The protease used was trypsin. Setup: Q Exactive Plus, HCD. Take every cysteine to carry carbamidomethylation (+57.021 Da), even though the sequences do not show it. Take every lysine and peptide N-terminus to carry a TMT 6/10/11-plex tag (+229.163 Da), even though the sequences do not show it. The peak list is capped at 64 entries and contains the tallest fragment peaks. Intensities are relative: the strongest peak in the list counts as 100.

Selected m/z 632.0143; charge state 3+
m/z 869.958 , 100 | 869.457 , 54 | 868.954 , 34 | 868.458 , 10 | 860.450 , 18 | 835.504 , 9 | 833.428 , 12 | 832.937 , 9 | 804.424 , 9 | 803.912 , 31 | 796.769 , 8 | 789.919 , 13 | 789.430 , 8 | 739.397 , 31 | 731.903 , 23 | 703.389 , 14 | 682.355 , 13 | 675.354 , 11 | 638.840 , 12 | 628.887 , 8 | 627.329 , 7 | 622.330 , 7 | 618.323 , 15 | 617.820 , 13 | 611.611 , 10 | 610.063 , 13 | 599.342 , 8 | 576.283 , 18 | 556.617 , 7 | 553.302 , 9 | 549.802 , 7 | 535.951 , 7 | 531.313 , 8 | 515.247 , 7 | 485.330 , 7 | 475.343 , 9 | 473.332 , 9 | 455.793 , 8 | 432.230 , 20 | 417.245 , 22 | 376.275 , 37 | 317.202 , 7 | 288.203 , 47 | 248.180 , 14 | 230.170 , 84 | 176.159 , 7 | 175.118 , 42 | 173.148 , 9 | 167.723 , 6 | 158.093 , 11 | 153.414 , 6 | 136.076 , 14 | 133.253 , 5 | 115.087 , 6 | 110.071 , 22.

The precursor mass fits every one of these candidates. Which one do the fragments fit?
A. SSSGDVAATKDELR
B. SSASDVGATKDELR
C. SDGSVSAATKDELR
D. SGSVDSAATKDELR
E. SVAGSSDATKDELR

Answer: C

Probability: 0.99
Peaks accounted for: y1-17 (158.093), y1 (175.118), tag ion (230.170), y2 (288.203), b1 (317.202), y3 (417.245), b2 (432.230), y4-17 (515.247), y7^2+ (531.313), b4 (576.283), b5 (675.354), y11^2+ (703.389), y12^2+ (731.903), b11^2+ (739.397), y13^2+ (789.430), b12^2+ (803.912), b7 (833.428), b13^2+ (860.450)